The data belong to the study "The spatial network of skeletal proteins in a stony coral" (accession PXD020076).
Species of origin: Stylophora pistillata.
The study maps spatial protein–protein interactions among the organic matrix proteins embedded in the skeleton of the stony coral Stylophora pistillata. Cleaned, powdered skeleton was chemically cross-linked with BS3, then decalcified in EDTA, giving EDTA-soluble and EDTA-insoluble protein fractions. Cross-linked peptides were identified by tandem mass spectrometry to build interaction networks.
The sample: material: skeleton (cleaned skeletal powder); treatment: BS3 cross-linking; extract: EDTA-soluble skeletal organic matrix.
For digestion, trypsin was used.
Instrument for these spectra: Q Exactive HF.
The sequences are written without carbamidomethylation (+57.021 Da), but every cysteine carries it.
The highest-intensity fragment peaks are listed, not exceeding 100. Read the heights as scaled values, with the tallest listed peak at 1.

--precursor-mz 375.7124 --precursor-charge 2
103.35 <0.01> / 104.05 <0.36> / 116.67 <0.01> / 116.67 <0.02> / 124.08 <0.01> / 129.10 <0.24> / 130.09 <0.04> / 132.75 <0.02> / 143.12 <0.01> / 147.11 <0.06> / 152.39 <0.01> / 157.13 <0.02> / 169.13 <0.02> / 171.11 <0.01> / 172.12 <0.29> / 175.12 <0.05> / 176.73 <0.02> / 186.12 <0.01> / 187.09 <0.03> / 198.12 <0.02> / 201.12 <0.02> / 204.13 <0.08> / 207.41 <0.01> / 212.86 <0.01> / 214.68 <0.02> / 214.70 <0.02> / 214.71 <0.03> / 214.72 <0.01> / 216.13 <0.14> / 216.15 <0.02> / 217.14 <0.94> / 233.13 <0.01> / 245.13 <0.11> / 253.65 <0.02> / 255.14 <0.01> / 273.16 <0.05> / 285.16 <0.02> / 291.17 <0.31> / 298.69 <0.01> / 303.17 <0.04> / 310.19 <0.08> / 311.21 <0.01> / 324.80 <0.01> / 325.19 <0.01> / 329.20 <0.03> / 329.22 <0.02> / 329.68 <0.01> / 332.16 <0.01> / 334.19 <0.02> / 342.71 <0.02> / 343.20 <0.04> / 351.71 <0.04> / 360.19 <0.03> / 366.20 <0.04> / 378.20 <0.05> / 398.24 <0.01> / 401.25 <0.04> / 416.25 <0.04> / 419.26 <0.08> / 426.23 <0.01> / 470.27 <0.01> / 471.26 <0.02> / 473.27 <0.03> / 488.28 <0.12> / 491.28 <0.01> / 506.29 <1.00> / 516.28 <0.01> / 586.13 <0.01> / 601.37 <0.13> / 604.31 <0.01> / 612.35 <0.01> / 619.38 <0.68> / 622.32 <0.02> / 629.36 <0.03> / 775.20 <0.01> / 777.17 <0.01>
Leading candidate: MLSKSGK
Chance of being right: 98%
Modified residues: none | Elemental formula: C31H59N9O10S | Theoretical neutral mass: 749.4106 Da | Precursor mass error: -0.4 ppm | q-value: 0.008 | Measured neutral mass: 749.410 Da
Ions assigned: 104.05: imm. M, 129.10: y1-H2O+, 130.09: y1-NH3+, 147.11: y1+, 186.12: y2-H2O+, 198.12: internal SK-H2O, 201.12: internal LS, 204.13: y2+, 216.13: internal SK, 217.14: a2+, 245.13: b2+, 253.65: y5++, 273.16: y3-H2O+, 285.16: internal SKS-H2O, 291.17: y3+, 303.17: internal SKS, 310.19: y6++, 311.21: internal LSK-H2O, 329.22: internal LSK, 332.16: b3+, 360.19: internal SKSG, 401.25: y4-H2O+, 416.25: internal LSKS, 419.26: y4+, 488.28: y5-H2O+, 506.29: y5+, 601.37: y6-H2O+, 604.31: b6+, 619.38: y6+